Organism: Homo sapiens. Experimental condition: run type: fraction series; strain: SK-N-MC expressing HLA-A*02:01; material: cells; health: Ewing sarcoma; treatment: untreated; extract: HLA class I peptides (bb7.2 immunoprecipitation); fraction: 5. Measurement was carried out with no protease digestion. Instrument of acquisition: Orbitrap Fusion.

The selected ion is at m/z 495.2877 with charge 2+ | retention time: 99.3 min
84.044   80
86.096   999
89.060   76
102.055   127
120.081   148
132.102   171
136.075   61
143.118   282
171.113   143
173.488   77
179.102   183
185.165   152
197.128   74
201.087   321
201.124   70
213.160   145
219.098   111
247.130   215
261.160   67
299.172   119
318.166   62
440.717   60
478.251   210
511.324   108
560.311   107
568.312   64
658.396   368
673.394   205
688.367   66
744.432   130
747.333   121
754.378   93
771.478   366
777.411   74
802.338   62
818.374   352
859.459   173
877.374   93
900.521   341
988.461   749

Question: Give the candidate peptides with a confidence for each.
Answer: LVIGQFLEA
Confidence: very strong, 98%

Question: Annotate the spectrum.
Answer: 86.096 = L/I immonium, 658.396 = b6, 771.478 = b7, 900.521 = b8, 201.087 = y2-H2O, 143.118 = internal IG-CO, 859.459 = y8-NH3, 185.165 = a2, 120.081 = F immonium, 213.160 = b2, 171.113 = internal IG, 102.055 = E immonium, 299.172 = internal IGQ, 219.098 = y2, 511.324 = b5, 84.044 = E-H2O immonium, 777.411 = y7, 261.160 = internal FL